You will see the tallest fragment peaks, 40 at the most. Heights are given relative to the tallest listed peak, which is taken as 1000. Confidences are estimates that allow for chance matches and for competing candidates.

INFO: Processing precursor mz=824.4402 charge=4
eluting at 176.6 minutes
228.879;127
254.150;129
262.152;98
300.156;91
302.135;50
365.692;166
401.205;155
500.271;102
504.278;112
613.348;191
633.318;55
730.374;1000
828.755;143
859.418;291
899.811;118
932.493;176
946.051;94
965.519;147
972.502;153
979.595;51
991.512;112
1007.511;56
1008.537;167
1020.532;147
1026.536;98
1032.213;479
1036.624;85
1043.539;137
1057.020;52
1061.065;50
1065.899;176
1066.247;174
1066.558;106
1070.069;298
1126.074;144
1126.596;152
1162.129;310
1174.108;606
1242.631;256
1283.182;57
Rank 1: VTAEVVLVHPGGGSTSRASSFVLALEPELESR (prob. 0.99)
Modifications: none
Monoisotopic mass: 3293.7256 Da
Error: +1.9 ppm
Share of listed intensity explained: 80%
Cleavages seen: 16 of 31
Peak assignments: 254.150 b3-18 | 262.152 y2 | 300.156 int. AEV | 302.135 int. TAE | 365.692 y6^2+ | 401.205 b4 | 500.271 b5 | 504.278 y4 | 633.318 y5 | 730.374 y6 | 828.755 y24^3+ | 859.418 y7 | 932.493 y27^3+ | 965.519 y28^3+ | 972.502 y8 | 1008.537 y29^3+ | 1020.532 b21^2+ | 1032.213 y30^3+ | 1043.539 y9 | 1061.065 b22-18^2+ | 1065.899 y31^3+ | 1070.069 b22^2+ | 1126.596 b23^2+ | 1162.129 b24^2+ | 1174.108 y23^2+ | 1242.631 y24^2+ | 1283.182 b26^2+

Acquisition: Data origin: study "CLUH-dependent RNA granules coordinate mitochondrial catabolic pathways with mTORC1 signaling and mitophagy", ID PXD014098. organism=Mus musculus. The digest was prepared with trypsin. For these measurements the instrument was Q Exactive and fragmentation was done by HCD.